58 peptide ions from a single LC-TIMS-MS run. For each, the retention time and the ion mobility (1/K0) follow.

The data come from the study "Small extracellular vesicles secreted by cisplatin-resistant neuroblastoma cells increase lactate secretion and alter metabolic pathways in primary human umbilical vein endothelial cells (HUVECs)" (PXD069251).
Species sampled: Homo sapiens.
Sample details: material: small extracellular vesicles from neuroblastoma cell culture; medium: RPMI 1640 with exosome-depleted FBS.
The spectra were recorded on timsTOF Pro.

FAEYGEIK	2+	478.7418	20.0	0.809
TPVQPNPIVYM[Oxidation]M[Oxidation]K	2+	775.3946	23.8	1.024
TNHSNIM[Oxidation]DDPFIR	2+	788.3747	22.7	1.013
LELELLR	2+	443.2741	37.3	0.804
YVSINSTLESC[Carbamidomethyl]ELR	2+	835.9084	32.6	1.056
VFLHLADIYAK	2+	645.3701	35.5	1.010
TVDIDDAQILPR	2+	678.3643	34.4	0.950
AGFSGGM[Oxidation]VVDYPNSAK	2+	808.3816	24.7	1.032
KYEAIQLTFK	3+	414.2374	27.5	0.737
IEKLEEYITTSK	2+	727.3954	24.6	1.002
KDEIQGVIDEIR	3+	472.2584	33.1	0.747
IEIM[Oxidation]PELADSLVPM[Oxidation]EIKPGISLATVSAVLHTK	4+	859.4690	54.0	1.102
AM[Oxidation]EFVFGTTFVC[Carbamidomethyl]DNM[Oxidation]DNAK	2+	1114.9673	41.0	1.217
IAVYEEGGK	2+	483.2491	14.5	0.801
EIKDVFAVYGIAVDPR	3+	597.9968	44.0	0.912
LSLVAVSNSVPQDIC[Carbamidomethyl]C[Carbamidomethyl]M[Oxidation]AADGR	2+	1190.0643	39.5	1.254
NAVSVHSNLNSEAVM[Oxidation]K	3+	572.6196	14.8	0.790
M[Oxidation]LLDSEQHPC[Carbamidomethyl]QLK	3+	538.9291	18.2	0.858
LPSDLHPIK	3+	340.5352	17.8	0.709
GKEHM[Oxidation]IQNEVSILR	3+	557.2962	19.2	0.796
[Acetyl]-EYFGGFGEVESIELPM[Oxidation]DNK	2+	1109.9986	51.6	1.224
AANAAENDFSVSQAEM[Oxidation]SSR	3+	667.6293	21.6	0.934
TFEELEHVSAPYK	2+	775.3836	28.0	1.046
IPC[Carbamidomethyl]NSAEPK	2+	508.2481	9.8	0.845
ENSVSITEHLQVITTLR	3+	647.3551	38.7	0.876
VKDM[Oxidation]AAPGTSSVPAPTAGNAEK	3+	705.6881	15.1	0.876
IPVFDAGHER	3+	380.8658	19.0	0.730
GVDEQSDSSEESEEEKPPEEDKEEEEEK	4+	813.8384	12.6	0.998
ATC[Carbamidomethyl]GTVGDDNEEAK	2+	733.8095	9.6	0.968
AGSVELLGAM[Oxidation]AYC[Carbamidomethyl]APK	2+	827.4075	31.2	1.059
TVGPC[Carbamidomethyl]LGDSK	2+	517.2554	14.9	0.836
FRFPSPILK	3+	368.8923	33.6	0.727
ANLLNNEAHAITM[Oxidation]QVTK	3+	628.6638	29.9	0.861
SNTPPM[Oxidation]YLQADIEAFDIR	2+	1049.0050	47.4	1.200
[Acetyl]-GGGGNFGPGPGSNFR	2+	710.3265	22.4	0.931
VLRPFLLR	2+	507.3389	29.5	0.888
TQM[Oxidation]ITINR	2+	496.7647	14.0	0.824
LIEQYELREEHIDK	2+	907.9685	21.5	1.148
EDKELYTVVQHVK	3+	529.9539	22.0	0.829
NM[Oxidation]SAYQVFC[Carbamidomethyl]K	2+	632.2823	21.8	0.916
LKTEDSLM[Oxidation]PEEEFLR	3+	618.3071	32.5	0.833
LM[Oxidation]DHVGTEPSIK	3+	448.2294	14.8	0.793
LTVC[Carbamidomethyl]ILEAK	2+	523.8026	31.9	0.852
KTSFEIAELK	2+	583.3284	24.4	0.922
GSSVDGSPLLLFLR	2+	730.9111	54.2	0.985
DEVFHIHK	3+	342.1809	13.7	0.661
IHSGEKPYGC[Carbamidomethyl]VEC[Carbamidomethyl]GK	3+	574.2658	9.8	0.819
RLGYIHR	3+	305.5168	9.4	0.660
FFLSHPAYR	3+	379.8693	22.8	0.749
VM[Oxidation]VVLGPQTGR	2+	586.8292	22.2	0.883
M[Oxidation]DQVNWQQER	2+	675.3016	16.4	0.934
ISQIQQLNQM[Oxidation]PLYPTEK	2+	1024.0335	31.2	1.181
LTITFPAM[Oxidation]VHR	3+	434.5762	30.4	0.730
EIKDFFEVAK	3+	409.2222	31.7	0.772
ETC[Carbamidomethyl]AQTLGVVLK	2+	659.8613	29.9	0.957
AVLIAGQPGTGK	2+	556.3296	18.7	0.888
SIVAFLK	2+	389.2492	33.7	0.750
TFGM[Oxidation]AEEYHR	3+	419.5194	11.8	0.727